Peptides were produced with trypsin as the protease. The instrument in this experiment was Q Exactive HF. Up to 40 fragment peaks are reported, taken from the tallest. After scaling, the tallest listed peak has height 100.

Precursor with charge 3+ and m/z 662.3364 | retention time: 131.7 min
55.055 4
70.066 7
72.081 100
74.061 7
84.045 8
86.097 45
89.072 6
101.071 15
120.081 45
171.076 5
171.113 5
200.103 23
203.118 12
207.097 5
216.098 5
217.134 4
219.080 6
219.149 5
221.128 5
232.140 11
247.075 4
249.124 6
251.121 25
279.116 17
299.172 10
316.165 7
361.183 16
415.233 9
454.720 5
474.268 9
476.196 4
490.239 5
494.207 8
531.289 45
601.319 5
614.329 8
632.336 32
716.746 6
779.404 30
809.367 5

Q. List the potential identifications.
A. FMSQPFAVAQVFTGIEGR, 0.99

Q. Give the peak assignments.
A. y2 232.140, y3 361.183, y4 474.268, y5 531.289, y6 632.336, y7 779.404, b2 279.116, b4 494.207, b7 809.367, y6-H2O 614.329, b4-H2O 476.196, a2 251.121, int(AV) 171.113, int(AQ) 200.103, int(SQ) 216.098, int(MS) 219.080, int(FT-CO) 221.128, int(FT) 249.124, int(VAQ) 299.172, int(PFA) 316.165, int(PFAV) 415.233, immonium P 70.066, immonium V 72.081, immonium T 74.061, immonium E-H2O 84.045, immonium L/I 86.097, immonium Q 101.071, immonium F 120.081

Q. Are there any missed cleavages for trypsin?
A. Zero.